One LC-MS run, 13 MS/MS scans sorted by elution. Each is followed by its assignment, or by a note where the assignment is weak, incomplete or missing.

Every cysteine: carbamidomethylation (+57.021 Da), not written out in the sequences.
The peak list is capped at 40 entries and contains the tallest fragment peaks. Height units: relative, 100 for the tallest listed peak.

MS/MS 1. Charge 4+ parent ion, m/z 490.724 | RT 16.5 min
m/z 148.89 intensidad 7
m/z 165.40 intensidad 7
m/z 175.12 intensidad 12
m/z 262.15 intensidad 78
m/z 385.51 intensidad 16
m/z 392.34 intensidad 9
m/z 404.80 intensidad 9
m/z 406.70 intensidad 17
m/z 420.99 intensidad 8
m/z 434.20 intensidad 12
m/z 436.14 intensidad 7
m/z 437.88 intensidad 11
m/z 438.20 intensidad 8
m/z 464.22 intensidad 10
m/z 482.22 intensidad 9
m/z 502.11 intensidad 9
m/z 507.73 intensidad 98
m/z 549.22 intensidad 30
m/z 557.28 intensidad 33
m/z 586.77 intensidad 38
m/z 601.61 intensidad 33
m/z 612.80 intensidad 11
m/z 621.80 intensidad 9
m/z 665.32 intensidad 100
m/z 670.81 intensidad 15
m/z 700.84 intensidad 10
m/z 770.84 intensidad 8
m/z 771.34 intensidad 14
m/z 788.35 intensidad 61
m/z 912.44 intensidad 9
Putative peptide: GTSDEGTRRPDPAADGDSR, probability 90%
Molecular formula: C75H122N28O34
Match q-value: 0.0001
Protein match: TFIIS N-terminal domain-containing protein (TGGT1_269710, S7V450)
Residues the ladder does not order: G1-D11, P12-A13, G16-D17
Peaks accounted for: 175.12 (y1), 262.15 (y2), 434.20 (y4), 549.22 (y5), 788.35 (y8), 586.77 (b11^2), 670.81 (b13^2)

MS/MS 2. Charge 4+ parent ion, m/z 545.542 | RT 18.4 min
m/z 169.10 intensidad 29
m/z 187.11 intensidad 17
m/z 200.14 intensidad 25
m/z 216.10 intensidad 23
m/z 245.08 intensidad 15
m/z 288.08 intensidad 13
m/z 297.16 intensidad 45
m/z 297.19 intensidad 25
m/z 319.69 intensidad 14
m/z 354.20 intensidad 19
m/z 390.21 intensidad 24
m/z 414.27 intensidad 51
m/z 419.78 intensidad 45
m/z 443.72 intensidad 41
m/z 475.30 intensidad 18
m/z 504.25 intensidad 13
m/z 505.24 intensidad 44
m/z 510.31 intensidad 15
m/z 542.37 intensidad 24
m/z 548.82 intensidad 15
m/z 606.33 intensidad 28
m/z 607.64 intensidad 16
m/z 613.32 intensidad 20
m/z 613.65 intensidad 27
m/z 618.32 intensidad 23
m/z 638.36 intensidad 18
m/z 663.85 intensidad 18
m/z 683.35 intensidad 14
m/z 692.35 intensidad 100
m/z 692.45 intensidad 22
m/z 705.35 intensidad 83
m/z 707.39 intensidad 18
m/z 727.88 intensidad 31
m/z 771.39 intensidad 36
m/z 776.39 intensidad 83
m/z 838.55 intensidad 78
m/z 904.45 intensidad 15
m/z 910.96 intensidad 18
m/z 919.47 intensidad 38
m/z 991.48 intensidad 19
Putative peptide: AAAKPAQSAGDDEEPAKKPAVK, probability 99%
Molecular formula: C93H155N27O33
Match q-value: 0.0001
Protein match: Putative elongation factor 1-gamma (TGGT1_300140, A0A125YG44)
Residues the ladder does not order: A1-K4, P5-A6, P15-K17, P19-K22
Peaks accounted for: 414.27 (y4), 542.37 (y5), 838.55 (y8), 419.78 (y8^2), 548.82 (y10^2), 606.33 (y11^2), 663.85 (y12^2), 692.35 (y13^2), 727.88 (y14^2), 771.39 (y15^2), 919.47 (y18^2), 613.32 (y18^3), 510.31 (b6), 638.36 (b7), 319.69 (b7^2), 475.30 (y9-18^2), 683.35 (y13-18^2), 910.96 (y18-17^2), 707.39 (b8-18), 354.20 (b8-18^2), 390.21 (b9-17^2), 169.10 (internal-PA), 200.14 (internal-AK), 216.10 (internal-QS), 245.08 (internal-DE), 288.08 (internal-GDD), 297.16 (internal-PAQ), 297.19 (internal-AKP), 613.65 (y18^3 iso1)

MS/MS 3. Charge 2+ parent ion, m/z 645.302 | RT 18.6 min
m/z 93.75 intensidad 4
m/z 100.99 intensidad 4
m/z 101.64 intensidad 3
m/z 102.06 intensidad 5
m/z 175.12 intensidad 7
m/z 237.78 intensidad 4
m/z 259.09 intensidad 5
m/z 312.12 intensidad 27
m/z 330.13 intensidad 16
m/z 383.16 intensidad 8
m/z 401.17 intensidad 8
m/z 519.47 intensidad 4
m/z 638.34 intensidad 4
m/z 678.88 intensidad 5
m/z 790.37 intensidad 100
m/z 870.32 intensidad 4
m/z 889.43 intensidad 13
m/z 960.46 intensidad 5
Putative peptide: EEAAVPSQSSER, probability 90%
Molecular formula: C51H84N16O23
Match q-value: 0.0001
Protein match: Fms-interacting protein (TGGT1_229750, S7V2J9)
Residues the ladder does not order: P6-E11
Peaks accounted for: 175.12 (y1), 790.37 (y7), 889.43 (y8), 960.46 (y9), 259.09 (b2), 330.13 (b3), 401.17 (b4), 312.12 (b3-18), 383.16 (b4-18), 102.06 (a1)

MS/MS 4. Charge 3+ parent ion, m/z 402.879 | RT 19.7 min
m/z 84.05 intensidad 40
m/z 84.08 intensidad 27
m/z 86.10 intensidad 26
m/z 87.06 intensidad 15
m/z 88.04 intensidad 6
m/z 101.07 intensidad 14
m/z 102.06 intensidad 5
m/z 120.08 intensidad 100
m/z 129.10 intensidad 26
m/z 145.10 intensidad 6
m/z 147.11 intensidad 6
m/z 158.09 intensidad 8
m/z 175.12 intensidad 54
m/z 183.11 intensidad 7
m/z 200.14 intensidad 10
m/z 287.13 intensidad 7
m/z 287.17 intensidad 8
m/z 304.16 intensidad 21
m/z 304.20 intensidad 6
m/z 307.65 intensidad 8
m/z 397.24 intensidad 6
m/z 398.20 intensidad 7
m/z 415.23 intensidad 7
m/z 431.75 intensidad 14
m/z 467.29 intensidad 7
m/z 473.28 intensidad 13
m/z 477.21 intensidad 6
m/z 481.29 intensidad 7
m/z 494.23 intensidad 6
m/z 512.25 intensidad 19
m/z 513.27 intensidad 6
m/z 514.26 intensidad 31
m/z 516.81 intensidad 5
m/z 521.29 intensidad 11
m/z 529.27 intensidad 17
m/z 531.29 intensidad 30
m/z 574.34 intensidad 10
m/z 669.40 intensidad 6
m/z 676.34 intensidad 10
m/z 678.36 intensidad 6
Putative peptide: KASQNFQVER, probability 99%
Molecular formula: C51H83N17O17
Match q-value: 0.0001
Protein match: Glutamate/leucine/phenylalanine/valine dehydrogenase family protein (TGGT1_249390, S7W941)
Residues the ladder does not order: K1-A2, Q7-V8
Peaks accounted for: 175.12 (y1), 304.16 (y2), 531.29 (y4), 678.36 (y5), 200.14 (b2), 287.17 (b3), 415.23 (b4), 529.27 (b5), 676.34 (b6), 158.09 (y1-17), 287.13 (y2-17), 514.26 (y4-17), 183.11 (b2-17), 398.20 (b4-17), 512.25 (b5-17), 84.05 (imm(E-18)), 84.08 (imm(K-17)), 87.06 (imm(N)), 101.07 (imm(Q)), 102.06 (imm(E)), 120.08 (imm(F))

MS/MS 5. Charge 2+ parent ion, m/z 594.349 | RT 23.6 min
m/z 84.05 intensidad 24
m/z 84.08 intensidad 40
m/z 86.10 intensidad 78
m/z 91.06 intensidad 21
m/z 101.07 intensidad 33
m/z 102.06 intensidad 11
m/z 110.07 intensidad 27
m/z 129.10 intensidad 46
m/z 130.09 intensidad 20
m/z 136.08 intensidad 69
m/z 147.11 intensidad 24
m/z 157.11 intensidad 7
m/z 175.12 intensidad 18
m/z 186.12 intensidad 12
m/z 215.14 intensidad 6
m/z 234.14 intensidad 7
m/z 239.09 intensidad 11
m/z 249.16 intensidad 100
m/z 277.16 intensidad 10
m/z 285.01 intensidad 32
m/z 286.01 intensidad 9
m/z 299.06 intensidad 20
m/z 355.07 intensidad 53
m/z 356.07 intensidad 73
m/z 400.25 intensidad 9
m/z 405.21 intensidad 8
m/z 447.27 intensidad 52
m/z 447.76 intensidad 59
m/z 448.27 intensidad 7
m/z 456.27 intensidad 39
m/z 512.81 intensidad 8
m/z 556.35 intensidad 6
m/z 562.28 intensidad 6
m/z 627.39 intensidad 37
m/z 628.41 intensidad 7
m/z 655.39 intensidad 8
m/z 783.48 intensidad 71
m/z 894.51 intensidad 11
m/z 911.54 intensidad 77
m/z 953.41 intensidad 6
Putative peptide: YIQGVARPGVK, probability 99%
Molecular formula: C54H90N16O14
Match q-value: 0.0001
Protein match: Methionine aminopeptidase 2 (TGGT1_305460, S7UI71)
Residues the ladder does not order: G4-V5, P8-V10
Peaks accounted for: 147.11 (y1), 400.25 (y4), 556.35 (y5), 627.39 (y6), 783.48 (y8), 911.54 (y9), 456.27 (y9^2), 512.81 (y10^2), 277.16 (b2), 405.21 (b3), 129.10 (y1-18), 130.09 (y1-17), 894.51 (y9-17), 447.76 (y9-17^2), 249.16 (a2), 84.05 (imm(Q-17)), 84.08 (imm(K-17)), 86.10 (imm(L/I)), 101.07 (imm(Q)), 136.08 (imm(Y))

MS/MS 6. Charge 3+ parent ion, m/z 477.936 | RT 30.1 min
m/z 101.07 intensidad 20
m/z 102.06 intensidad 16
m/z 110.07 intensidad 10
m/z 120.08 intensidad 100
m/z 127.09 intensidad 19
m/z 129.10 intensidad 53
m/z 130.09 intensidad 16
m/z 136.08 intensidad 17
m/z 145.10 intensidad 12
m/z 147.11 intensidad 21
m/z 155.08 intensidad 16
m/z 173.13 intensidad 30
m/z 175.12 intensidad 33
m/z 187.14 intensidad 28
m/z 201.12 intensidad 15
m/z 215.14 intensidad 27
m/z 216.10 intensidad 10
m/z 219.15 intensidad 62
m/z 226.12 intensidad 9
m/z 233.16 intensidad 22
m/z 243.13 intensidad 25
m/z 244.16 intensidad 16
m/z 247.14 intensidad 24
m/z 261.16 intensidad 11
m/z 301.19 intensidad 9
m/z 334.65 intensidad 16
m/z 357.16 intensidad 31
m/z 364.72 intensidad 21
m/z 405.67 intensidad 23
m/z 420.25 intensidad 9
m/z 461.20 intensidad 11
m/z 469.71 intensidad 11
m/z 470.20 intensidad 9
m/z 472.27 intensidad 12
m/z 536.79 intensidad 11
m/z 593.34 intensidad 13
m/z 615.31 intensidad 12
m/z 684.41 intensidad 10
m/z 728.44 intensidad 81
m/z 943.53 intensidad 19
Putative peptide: VFLESQPQSLKR, probability 90%
Molecular formula: C64H106N18O19
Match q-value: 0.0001
Protein match: Importin-beta N-terminal domain-containing protein (TGGT1_222380, A0A125YMQ8)
Residues the ladder does not order: V1-F2, S5-Q6, P7-K11
Peaks accounted for: 175.12 (y1), 728.44 (y6), 364.72 (y6^2), 943.53 (y8), 472.27 (y8^2), 536.79 (y9^2), 593.34 (y10^2), 247.14 (b2), 219.15 (a2), 173.13 (internal-SL-28), 201.12 (internal-SL), 215.14 (internal-LE-28), 216.10 (internal-SQ), 226.12 (internal-QP), 233.16 (internal-FL-28), 243.13 (internal-LE), 261.16 (internal-FL), 101.07 (imm(Q)), 102.06 (imm(E)), 120.08 (imm(F))

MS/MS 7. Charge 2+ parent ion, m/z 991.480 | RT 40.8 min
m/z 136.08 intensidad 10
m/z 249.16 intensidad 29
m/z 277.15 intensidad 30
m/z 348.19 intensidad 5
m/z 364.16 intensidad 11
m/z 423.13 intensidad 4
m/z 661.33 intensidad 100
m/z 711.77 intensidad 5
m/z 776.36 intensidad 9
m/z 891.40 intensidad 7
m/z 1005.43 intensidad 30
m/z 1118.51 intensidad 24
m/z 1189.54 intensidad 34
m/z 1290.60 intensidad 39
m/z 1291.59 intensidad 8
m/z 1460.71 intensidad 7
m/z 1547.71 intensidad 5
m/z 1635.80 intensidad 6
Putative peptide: LYASSGLTAINDDPSLGCK, probability 99%
Molecular formula: C84H136N22O31S
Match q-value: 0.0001
Protein match: MIC2-associated protein M2AP (TGGT1_214940, A0A125YM06)
Residues the ladder does not order: L1-Y2, G6-L7, P14-L16, G17-K19
Peaks accounted for: 364.16 (y3), 661.33 (y6), 776.36 (y7), 891.40 (y8), 1005.43 (y9), 1118.51 (y10), 1189.54 (y11), 1290.60 (y12), 1460.71 (y14), 1547.71 (y15), 277.15 (b2), 348.19 (b3), 249.16 (a2), 136.08 (imm(Y))

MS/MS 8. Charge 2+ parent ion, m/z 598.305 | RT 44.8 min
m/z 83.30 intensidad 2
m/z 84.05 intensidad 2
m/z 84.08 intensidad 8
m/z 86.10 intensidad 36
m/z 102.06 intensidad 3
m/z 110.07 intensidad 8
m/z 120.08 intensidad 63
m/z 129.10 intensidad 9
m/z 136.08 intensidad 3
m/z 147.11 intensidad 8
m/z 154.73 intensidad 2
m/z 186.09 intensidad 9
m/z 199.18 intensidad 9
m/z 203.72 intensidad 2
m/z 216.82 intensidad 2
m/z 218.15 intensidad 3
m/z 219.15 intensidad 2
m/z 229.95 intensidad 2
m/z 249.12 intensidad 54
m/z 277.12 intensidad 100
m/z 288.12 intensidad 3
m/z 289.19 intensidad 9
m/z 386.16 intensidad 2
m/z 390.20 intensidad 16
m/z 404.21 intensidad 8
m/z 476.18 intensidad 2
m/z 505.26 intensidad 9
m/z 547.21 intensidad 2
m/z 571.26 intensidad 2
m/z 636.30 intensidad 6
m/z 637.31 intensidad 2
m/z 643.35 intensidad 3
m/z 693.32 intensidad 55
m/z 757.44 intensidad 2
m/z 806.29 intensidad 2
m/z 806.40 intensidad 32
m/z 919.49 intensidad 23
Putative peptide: FEILGMTDAAK, probability 99%
Molecular formula: C53H86N12O17S
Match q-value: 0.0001
Protein match: asparagine--tRNA ligase (TGGT1_270510, S7WKJ0)
Residues the ladder does not order: F1-E2
Peaks accounted for: 147.11 (y1), 218.15 (y2), 289.19 (y3), 404.21 (y4), 505.26 (y5), 636.30 (y6), 693.32 (y7), 806.40 (y8), 919.49 (y9), 277.12 (b2), 390.20 (b3), 129.10 (y1-18), 249.12 (a2), 288.12 (internal-TDA), 84.05 (imm(E-18)), 84.08 (imm(K-17)), 86.10 (imm(L/I)), 102.06 (imm(E)), 120.08 (imm(F))

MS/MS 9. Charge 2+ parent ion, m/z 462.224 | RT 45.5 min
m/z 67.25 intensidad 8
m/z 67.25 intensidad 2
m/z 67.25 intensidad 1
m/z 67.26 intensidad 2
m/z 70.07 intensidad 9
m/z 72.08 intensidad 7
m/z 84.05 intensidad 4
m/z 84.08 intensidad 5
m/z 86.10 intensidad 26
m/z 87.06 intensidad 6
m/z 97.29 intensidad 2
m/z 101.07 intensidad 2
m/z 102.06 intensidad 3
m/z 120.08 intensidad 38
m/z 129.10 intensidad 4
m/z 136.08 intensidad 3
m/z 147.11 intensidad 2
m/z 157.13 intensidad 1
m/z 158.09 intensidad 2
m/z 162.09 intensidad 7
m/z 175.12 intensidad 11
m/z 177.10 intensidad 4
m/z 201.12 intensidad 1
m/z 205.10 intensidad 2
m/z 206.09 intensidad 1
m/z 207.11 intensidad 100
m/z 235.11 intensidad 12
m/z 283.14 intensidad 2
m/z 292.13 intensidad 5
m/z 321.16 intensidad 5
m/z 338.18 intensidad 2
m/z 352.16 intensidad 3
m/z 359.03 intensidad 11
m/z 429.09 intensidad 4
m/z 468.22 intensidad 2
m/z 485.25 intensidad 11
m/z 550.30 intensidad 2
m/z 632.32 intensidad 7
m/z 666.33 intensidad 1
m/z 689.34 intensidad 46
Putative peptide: SFGFFYR, probability 99%
Molecular formula: C47H58N10O10
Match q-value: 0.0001
Protein match: Heat shock protein HSP29 (TGGT1_289600, A0A125YQI3)
Residues the ladder does not order: S1-F2
Peaks accounted for: 175.12 (y1), 338.18 (y2), 485.25 (y3), 632.32 (y4), 689.34 (y5), 235.11 (b2), 292.13 (b3), 158.09 (y1-17), 321.16 (y2-17), 468.22 (y3-17), 207.11 (a2), 177.10 (internal-FG-28), 205.10 (internal-FG), 352.16 (internal-FGF), 120.08 (imm(F)), 136.08 (imm(Y))

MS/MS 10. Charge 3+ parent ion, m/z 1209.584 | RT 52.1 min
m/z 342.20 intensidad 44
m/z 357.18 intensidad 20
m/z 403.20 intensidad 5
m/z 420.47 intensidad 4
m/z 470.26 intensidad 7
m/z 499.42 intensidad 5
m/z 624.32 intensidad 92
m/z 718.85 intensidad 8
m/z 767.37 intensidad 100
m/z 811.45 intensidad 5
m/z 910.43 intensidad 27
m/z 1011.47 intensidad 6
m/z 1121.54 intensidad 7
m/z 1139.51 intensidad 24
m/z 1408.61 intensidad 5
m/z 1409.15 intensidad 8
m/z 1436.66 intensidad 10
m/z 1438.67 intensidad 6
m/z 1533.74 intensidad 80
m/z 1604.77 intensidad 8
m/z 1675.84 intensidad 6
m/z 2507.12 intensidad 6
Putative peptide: DLLLQDLSAGDASSPAYAYAAPPSLGAGGASDPSHQR, probability 90%
Molecular formula: C156H240N44O56
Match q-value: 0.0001
Protein match: Coatomer subunit gamma (TGGT1_273370, S7V3E5)
Residues the ladder does not order: D1-L3, L4-L7, S8-A20, P23-L25, G26-A27, G28-D32, P33-R37
Peaks accounted for: 624.32 (y5), 1011.47 (y10), 1139.51 (y12), 718.85 (y15^2), 1533.74 (y16), 767.37 (y16^2), 1604.77 (y17), 342.20 (b3), 811.45 (b7), 357.18 (internal-LQD), 470.26 (internal-LLQD)

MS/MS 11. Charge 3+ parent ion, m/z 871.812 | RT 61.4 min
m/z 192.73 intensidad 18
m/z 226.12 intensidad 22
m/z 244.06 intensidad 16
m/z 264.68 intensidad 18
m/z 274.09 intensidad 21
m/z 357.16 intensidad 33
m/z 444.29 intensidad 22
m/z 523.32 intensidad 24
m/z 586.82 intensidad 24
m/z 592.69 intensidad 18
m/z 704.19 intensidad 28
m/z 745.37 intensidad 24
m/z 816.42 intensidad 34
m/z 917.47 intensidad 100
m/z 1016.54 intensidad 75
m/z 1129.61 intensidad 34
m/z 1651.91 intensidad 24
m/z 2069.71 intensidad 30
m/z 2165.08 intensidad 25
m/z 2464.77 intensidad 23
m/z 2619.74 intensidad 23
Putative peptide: CPVNALAVHPLLAQLVTAADDGIVR, probability 90%
Molecular formula: C115H193N33O34S
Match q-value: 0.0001
Protein match: WD domain, G-beta repeat-containing protein (TGGT1_319570, S7UK59)
Residues the ladder does not order: C1-V3, N4-H9, P10-L11, L12-Q14, A19-D21, G22-R25
Peaks accounted for: 444.29 (y4), 745.37 (y7), 816.42 (y8), 917.47 (y9), 1016.54 (y10), 1129.61 (y11), 1651.91 (y16), 357.16 (b3), 586.82 (b11^2), 523.32 (internal-PLLAQ)

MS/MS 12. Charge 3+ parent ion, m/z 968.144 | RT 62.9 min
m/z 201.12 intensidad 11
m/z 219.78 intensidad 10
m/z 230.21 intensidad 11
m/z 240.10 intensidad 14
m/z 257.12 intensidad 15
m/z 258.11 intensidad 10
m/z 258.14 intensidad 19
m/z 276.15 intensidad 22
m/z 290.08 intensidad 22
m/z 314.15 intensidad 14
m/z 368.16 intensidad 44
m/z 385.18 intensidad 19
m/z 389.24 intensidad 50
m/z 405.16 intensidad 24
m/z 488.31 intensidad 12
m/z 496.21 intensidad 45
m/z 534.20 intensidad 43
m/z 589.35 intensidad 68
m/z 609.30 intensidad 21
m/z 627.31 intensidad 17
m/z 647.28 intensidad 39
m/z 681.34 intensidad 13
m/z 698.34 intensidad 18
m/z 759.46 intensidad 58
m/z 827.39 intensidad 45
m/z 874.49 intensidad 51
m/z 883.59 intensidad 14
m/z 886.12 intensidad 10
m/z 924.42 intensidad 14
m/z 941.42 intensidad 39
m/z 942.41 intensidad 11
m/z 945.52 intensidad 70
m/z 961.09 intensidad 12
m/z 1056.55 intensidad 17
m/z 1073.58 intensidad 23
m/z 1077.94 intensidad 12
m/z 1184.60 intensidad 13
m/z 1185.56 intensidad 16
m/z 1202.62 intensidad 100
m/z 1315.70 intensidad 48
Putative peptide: EQQQLAENPFCELIEQADGITVIEK, probability 99%
Molecular formula: C125H200N32O45S
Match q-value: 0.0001
Protein match: Importin subunit alpha (TGGT1_252290, A0A125YIC7)
Residues the ladder does not order: E1-Q2, Q3-L5, P9-L13, G19-I20, E24-K25
Peaks accounted for: 276.15 (y2), 389.24 (y3), 488.31 (y4), 589.35 (y5), 759.46 (y7), 874.49 (y8), 945.52 (y9), 1073.58 (y10), 1202.62 (y11), 1315.70 (y12), 258.11 (b2), 627.31 (b5), 698.34 (b6), 827.39 (b7), 941.42 (b8), 258.14 (y2-18), 1056.55 (y10-17), 1184.60 (y11-18), 240.10 (b2-18), 368.16 (b3-18), 496.21 (b4-18), 609.30 (b5-18), 201.12 (internal-TV), 257.12 (internal-QQ), 290.08 (internal-CE), 385.18 (internal-QQQ), 405.16 (internal-PFC), 534.20 (internal-PFCE), 647.28 (internal-PFCEL)

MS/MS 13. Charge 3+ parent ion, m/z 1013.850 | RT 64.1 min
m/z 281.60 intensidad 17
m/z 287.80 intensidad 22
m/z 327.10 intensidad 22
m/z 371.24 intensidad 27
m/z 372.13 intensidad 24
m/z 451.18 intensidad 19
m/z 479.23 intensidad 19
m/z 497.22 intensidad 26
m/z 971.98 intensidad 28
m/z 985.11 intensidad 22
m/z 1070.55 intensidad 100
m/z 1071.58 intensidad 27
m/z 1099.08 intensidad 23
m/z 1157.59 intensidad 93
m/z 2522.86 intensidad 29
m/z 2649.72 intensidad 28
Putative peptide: NYFTFTPLLPSVCAGTLSPLSCIEPVR, probability 60%
Peaks accounted for: 371.24 (y3), 1070.55 (y9), 1157.59 (y10), 971.98 (y18^2)

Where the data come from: Species: Toxoplasma gondii GT1. RON4 immunoprecipitate run into SDS-PAGE gel, in-gel trypsin digestion, nanoLC (Easy nLC 1000, C18) on Q Exactive Plus Orbitrap. Digestion of the proteins employed trypsin. MS/MS acquired on Q Exactive Plus.